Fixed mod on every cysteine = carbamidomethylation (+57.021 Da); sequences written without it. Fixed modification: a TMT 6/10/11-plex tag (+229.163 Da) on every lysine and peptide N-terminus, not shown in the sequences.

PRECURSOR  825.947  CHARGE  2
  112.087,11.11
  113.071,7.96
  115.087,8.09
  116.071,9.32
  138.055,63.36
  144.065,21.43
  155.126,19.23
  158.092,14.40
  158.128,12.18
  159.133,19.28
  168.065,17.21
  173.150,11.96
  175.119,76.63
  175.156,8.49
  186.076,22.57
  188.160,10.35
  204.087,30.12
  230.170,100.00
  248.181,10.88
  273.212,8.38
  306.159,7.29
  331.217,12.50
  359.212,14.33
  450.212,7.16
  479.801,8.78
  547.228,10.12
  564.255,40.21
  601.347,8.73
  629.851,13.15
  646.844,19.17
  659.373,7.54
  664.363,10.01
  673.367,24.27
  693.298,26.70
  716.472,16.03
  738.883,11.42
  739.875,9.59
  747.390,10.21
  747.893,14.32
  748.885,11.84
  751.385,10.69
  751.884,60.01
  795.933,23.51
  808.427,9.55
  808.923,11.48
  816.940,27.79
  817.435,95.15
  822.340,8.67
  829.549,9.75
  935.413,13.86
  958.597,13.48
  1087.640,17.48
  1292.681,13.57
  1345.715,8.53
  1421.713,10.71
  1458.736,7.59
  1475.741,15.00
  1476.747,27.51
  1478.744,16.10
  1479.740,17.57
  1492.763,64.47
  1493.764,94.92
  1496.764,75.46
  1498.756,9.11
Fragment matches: 230.17 = tag ion, 817.44 = p-NH3^2, 175.12 = y1, 564.26 = y5, 816.94 = p-H2O^2, 693.30 = y6, 673.37 = b8^2, 646.84 = y9^2, 1087.64 = b5, 716.47 = b2, 158.09 = y1-NH3, 359.21 = b1, 1292.68 = y9, 958.60 = b4, 629.85 = b7^2, 331.22 = a1, 112.09 = immonium R-NH3, 547.23 = y5-NH3, 664.36 = b8-H2O^2, 829.55 = b3, 601.35 = b6^2, 822.34 = y7, 306.16 = y2, 450.21 = y4
Candidates, best first:
  EKIEENGSMR (0.99)
Mods: only the fixed ones
Chemical formula: C63[13C]8H121N17[15N]2O23S
Monoisotopic mass: 1649.8813 Da
Bond coverage: 9 of 9
Neutral mass: 1649.879 Da

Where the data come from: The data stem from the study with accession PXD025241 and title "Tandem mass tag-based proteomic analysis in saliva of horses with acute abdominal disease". Source organism: Equus caballus. Enzymatic digestion was performed using trypsin. Source instrument: Q Exactive Plus.